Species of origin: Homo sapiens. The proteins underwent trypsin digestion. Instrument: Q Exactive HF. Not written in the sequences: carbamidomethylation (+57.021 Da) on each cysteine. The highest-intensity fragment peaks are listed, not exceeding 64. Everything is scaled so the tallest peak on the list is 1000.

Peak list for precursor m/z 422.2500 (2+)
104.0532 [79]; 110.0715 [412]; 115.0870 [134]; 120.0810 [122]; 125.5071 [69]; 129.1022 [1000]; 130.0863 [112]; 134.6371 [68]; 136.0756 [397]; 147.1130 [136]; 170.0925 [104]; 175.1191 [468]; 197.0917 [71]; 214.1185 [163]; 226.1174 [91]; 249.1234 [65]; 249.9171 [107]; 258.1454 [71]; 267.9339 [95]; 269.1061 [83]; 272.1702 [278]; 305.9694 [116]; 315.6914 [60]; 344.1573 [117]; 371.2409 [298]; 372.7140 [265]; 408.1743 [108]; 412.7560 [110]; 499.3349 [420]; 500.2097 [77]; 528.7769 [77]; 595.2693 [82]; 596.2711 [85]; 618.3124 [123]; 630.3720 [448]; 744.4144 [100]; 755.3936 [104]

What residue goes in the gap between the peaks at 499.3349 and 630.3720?
The gap is 131.0371, which matches methionine (M), residue mass 131.0405.

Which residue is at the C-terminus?
R, arginine.

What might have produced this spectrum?
VNMKVPR
Confidence: 90%

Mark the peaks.
y1 (175.12), y5 (630.37), y4 (499.33), y3 (371.24), y2 (272.17), y6(2+) (372.71), b2 (214.12), y6 (744.41), imm(M) (104.05), b2-NH3 (197.09), y5(2+) (315.69)

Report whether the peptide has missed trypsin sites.
1 skipped, after K4.

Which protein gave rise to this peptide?
Transmembrane protein 41B (TMEM41B, Q5BJD5), residues 84 to 90.

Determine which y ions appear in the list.
y1, y2, y3, y4, y5 and y6.